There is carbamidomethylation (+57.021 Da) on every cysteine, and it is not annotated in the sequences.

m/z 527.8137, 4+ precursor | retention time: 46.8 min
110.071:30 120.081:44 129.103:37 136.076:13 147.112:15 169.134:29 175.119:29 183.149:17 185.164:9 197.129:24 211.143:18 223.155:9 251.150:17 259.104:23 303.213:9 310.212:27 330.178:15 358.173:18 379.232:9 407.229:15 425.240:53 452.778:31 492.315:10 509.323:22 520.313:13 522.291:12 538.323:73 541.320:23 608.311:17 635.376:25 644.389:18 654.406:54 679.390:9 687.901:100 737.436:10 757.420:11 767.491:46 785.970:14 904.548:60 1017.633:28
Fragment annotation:
175.119	y1
303.213	y2
541.320	y4
654.406	y5
767.491	y6
904.548	y7
452.778	y7^2+
1017.633	y8
509.323	y8^2+
644.389	y11^2+
687.901	y12^2+
737.436	y13^2+
785.970	y14^2+
211.143	b2
310.212	b3
538.323	b5
635.376	b6
679.390	y12-NH3^2+
520.313	b5-H2O
183.149	a2
169.134	internal-PV-CO
197.129	internal-PV
223.155	internal-LH-CO
251.150	internal-LH
259.104	internal-SGN
358.173	internal-VSGN
425.240	internal-PVLD
522.291	internal-PVLDP
110.071	imm(H)
Peptide candidates:
  LPVLDPVSGNVLHILTHKR	firm
Mods: none
Formula: C96H162N28O25
Theoretical neutral mass: 2107.2266 Da
Intensity explained: 81%
Bond coverage: 13 of 18
Measured neutral mass: 2107.226 Da
Order not shown by the fragments: L1-P2, L4-D5, G9-V11, T16-H17

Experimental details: Sample conditions: run type: standard. Fragmentation technique: HCD. These are synthetic peptides, not a digest.